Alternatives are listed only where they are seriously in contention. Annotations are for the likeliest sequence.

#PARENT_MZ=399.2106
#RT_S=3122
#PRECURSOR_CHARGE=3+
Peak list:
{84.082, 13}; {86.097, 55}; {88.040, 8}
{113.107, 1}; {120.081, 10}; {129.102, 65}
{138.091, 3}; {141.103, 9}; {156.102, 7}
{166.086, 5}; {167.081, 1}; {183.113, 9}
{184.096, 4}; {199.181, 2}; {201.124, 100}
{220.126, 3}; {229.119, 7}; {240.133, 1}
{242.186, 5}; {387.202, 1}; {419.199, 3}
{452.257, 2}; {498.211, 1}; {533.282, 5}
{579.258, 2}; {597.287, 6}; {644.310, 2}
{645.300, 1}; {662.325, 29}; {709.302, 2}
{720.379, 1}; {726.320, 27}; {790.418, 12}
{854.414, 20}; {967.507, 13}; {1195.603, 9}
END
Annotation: 166.086 (y_1), 597.287 (y_4), 726.320 (y_5), 854.414 (y_6), 967.507 (y_7), 229.119 (b_2), 533.282 (y_4-CH4SO), 662.325 (y_5-CH4SO), 709.302 (y_5-NH3), 790.418 (y_6-CH4SO), 419.199 (y_6-NH3++), 88.040 (a_1), 201.124 (a_2), 242.186 (IK internal), 84.082 (imm. K-NH3), 86.097 (imm. L/I), 120.081 (imm. F)
Candidates, best first:
- DLIKEM[Oxidation]RQF (99%)
Elemental formula: C52H86N14O16S
Mass error: +2.7 ppm
Bond coverage: 5 of 8
Protein match: Spermidine synthase (SRM, P19623)
Position in protein: 215-223
Organism: Homo sapiens
Measured neutral mass: 1194.610 Da

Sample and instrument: The sample material stems from Homo sapiens. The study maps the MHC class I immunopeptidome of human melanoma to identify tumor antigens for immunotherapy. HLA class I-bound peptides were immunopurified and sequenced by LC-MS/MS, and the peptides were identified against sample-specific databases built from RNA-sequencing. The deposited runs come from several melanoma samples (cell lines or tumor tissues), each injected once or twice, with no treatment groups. Experimental condition: extract: MHC class I immunoprecipitated peptides. A protease was not used on the sample before the peptides were measured. Tandem mass spectra were obtained on orbitrap.